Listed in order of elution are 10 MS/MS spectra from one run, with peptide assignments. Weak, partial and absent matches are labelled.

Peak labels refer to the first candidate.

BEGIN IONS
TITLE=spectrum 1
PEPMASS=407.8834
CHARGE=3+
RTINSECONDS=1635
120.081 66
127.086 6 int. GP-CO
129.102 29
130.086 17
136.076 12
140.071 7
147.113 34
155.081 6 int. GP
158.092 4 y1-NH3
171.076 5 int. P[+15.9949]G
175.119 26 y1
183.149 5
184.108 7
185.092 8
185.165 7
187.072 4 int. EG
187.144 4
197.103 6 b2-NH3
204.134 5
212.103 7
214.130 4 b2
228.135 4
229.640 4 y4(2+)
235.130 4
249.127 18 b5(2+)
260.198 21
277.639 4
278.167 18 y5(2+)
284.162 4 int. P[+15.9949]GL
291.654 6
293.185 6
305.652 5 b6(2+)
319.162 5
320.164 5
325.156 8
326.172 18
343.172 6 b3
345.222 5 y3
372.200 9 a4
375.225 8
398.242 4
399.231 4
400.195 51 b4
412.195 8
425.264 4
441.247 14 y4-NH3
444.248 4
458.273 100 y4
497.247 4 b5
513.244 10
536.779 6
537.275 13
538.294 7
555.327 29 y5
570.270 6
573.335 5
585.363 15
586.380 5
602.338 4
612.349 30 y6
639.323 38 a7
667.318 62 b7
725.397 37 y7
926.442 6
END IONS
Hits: {"GREGPP[+15.9949]GPP[+15.9949]GLR": 0.75, "other": 0.25}

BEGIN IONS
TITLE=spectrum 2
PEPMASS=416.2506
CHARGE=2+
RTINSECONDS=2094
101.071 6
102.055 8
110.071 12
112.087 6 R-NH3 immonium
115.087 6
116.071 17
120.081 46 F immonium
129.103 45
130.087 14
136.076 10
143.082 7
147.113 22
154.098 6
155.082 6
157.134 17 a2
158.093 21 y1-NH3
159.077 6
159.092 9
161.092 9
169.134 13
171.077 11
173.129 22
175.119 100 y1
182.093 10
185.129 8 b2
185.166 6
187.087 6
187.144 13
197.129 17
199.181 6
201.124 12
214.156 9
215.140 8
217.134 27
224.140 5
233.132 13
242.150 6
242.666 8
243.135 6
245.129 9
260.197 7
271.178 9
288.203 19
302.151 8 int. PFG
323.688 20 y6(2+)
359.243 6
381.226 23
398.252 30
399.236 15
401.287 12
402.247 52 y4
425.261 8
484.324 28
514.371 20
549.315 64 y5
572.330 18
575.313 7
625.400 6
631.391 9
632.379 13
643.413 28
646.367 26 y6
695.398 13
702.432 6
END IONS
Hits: {"LAPFGVAR selected as M+1": 0.75, "other": 0.25}

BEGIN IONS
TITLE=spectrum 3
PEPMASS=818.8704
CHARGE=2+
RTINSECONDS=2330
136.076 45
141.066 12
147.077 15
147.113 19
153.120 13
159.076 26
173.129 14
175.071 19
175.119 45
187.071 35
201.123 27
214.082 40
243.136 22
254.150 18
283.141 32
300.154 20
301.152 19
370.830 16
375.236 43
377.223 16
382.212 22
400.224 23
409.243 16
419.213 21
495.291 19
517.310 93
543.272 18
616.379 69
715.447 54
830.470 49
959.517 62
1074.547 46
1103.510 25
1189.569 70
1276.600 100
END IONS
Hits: unknown

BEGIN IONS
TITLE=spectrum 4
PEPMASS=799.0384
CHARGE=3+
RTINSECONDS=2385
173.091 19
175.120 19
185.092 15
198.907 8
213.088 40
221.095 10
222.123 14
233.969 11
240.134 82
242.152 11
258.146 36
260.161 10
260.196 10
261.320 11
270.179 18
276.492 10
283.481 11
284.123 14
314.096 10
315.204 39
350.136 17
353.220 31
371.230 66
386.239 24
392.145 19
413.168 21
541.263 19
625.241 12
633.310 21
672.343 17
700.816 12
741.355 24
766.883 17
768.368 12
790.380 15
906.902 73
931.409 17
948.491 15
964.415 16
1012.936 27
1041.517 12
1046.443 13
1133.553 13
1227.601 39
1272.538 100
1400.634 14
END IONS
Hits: no reliable match

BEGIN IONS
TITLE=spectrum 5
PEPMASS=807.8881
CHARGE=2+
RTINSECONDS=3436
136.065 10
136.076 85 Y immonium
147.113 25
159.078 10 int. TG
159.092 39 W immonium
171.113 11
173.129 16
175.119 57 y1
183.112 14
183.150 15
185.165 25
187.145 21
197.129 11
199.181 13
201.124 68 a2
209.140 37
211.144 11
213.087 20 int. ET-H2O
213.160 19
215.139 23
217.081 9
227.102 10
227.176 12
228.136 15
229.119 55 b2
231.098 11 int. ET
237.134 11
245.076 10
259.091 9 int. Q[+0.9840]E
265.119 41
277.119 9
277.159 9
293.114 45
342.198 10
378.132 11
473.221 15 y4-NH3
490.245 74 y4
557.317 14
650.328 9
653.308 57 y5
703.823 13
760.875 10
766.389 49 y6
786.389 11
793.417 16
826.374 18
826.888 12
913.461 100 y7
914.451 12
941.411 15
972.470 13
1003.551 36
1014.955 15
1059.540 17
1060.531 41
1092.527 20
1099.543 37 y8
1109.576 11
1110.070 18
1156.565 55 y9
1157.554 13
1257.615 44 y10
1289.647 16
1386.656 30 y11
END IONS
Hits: {"VQ[+0.9840]ETGWFLYPSMR": 0.90}
Formula: C75H107N17O21S | Order taken from the database: V1-Q2, P10-M12

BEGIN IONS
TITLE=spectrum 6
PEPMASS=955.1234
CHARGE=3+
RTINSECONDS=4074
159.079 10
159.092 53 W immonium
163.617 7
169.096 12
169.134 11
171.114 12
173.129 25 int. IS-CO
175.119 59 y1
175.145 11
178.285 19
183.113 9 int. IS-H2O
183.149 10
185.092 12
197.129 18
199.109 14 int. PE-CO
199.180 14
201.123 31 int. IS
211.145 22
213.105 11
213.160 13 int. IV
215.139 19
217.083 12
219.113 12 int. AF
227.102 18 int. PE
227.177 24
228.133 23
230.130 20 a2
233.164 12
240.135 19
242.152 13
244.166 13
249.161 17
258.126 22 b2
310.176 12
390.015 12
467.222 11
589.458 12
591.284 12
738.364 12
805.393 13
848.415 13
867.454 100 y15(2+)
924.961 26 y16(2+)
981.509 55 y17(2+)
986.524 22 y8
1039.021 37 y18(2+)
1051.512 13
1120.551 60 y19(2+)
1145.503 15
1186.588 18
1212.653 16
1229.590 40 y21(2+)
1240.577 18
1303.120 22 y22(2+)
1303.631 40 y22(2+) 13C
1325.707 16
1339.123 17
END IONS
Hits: {"WAFSMYDLDGNGYISRPEMLEIVR selected as M+1": 0.90}
Formula: C129H192N32O38S2 | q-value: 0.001 | Order taken from the database: W1-A2, S4-M5, G10-R16, P17-V23

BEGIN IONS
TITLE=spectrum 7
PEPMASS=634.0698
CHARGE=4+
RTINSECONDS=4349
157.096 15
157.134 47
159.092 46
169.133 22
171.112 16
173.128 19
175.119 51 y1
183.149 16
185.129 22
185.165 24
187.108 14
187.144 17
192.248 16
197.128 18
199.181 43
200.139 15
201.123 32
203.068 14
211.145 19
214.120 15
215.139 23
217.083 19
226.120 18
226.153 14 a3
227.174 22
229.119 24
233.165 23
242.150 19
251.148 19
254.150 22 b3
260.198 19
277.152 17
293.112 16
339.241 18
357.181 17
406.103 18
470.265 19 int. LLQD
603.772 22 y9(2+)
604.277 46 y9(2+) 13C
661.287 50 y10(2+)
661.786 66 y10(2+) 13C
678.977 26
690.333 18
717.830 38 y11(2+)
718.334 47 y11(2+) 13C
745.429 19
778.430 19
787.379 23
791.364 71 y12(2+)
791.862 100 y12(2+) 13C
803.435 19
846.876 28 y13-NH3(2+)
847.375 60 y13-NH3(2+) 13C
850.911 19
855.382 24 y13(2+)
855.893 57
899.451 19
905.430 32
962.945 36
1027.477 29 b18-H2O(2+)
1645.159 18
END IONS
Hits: {"GPVLLQDVQFLDEMSHFDRER selected as M+2": 0.70, "GPVLLQDVQ[+0.9840]FLDEMSHFDRER selected as M+1": 0.15}
Either deamidation, or the instrument picked a heavier isotope.

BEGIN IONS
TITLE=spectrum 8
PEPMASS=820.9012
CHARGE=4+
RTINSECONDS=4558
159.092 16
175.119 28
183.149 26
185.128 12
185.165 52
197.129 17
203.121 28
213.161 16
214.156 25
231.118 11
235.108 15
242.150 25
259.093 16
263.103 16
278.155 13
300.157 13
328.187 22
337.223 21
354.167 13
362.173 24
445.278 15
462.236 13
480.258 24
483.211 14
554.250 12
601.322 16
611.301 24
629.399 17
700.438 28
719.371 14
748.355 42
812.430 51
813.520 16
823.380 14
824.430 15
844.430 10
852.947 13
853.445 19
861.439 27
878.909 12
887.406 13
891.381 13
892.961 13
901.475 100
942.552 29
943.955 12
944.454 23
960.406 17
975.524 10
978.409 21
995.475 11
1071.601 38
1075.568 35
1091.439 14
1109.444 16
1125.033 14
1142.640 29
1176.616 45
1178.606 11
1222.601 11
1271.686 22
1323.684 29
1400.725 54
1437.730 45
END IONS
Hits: no confident match

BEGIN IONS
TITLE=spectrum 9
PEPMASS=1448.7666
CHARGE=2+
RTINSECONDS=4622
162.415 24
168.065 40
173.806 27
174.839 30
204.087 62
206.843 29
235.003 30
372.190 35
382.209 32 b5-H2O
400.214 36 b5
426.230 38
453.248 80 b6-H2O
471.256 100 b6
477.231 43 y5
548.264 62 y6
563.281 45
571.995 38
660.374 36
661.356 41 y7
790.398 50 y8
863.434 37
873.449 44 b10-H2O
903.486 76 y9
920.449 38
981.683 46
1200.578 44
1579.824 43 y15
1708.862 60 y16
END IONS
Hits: {"VGATAAVYSAAILEYLTAEVLELAGN[+0.9840]ASK": 0.80, "other": 0.20}

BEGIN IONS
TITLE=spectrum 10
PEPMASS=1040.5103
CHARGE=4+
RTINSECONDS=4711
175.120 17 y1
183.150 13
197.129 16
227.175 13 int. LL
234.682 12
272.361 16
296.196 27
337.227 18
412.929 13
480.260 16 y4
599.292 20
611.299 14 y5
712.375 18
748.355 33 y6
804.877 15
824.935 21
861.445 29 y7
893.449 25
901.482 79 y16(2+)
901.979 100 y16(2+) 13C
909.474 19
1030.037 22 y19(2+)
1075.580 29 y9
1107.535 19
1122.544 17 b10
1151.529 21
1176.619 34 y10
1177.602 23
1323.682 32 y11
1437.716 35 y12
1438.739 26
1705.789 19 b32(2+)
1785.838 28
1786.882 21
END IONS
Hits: {"GTFDEIGRM[+15.9949]VSDSELDSMLADAPGPINFTTLLHMFASR selected as M+1": 0.60, "GTFDEIGRMVSDSELDSM[+15.9949]LADAPGPINFTTLLHMFASR selected as M+1": 0.15, "GTFDEIGRM[+15.9949]VSDSELDSMLADAPGPIN[+0.9840]FTTLLHMFASR": 0.10, "GTFDEIGRMVSDSELDSMLADAP[+15.9949]GPINFTTLLHMFASR selected as M+1": 0.05}

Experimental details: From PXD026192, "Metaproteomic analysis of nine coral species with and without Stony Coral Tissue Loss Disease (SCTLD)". The sample: organism: Pseudodiploria strigosa; material: coral nubbin (tissue with skeleton). Digestion was done with trypsin. The instrument in this experiment was Orbitrap Fusion Lumos.